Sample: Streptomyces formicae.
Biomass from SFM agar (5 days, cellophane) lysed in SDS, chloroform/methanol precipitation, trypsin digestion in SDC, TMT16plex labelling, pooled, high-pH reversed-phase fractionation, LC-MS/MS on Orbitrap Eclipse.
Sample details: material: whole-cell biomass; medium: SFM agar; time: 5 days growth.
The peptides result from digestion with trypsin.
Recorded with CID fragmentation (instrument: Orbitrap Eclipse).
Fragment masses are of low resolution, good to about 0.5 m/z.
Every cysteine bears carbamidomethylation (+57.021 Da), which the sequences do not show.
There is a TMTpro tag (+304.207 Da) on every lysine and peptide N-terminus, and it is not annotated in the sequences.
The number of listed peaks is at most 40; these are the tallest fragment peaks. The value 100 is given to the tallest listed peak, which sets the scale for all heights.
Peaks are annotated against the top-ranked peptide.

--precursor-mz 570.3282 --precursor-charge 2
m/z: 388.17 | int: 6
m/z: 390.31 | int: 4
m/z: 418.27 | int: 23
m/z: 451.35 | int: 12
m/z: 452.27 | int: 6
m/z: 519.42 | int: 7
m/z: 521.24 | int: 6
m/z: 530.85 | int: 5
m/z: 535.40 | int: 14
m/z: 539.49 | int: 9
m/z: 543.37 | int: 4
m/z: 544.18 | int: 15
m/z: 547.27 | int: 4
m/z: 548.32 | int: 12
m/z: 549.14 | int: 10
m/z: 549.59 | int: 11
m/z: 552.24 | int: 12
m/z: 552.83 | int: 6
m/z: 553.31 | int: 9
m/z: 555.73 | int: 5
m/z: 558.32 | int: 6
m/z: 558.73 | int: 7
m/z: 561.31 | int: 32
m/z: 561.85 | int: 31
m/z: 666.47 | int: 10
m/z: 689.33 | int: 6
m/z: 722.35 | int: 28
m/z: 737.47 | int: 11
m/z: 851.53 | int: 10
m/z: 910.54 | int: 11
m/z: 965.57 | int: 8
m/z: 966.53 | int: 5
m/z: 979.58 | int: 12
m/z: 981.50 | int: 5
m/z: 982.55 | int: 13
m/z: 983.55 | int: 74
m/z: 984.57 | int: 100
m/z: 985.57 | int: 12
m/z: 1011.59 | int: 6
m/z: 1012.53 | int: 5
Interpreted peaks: 722.35 (y6), 418.27 (b1), 519.42 (b2), 666.47 (b3), 737.47 (b4), 851.53 (b5), 965.57 (b6), 390.31 (a1), 561.31 (precursor-H2O^2), 966.53 (b6 M+1)
Assignment: ITFANNR (near certain, 99%)
Modified residues: only the fixed ones | Formula: C44[13C]7H83N13[15N]2O14 | Cleavages seen: 6 of 6 | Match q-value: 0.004 | Source protein: Aminopeptidase N (KY5_2765, A0A291Q8I6) | Observed mass: 1138.642 Da